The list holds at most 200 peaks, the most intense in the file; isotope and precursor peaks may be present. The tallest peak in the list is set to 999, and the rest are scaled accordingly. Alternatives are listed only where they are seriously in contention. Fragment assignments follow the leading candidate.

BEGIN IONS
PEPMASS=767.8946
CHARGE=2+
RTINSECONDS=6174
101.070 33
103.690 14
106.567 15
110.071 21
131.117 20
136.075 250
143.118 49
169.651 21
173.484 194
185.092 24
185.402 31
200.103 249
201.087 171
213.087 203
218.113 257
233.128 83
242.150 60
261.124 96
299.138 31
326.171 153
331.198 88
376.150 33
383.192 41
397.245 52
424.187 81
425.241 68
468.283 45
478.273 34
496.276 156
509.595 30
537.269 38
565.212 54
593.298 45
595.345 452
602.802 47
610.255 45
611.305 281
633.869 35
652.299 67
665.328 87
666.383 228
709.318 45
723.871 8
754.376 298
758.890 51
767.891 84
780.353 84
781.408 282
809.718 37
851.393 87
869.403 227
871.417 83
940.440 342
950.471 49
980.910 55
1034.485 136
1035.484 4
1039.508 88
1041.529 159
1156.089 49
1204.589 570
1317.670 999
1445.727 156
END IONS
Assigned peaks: 101.070 is imm(Q), 136.075 is imm(Y), 143.118 is a2, 185.092 is int PD-CO, 200.103 is y2-H2O, 201.087 is y2-NH3, 213.087 is int PD, 218.113 is y2, 233.128 is int PY-CO, 242.150 is int IQ, 261.124 is int PY, 326.171 is int LPD, 331.198 is y3, 376.150 is int DPY, 383.192 is b4, 424.187 is int PYY, 425.241 is int PDLV, 468.283 is a5, 496.276 is b5, 537.269 is int PYYI, 595.345 is b6, 611.305 is int PDLVAD, 665.328 is int PYYIQ, 666.383 is b7, 754.376 is y6, 758.890 is parent-H2O(2+), 767.891 is parent(2+), 781.408 is b8, 851.393 is y7-H2O, 869.403 is y7, 940.440 is y8, 1039.508 is y9, 1041.529 is b10, 1204.589 is b11, 1317.670 is b12, 1445.727 is b13
Potential peptides:
- GLPDLVADPYYIQA [99%]
Intensity explained: 83% | Bond coverage: 9 of 13 | Protein: Protein-lysine 6-oxidase (LOX, P28300) | Residues: 211-224 | Order taken from the database: G1-D4, P9-Y10

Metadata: The biological material was derived from Homo sapiens. Recorded for this sample: run type: fraction series; strain: SK-N-MC expressing HLA-A*02:01; material: cells; health: Ewing sarcoma; treatment: untreated; extract: HLA class I peptides (bb7.2 immunoprecipitation); fraction: 2. The peptides under study were measured in the absence of a protease digestion step. Instrument of acquisition: Orbitrap Fusion.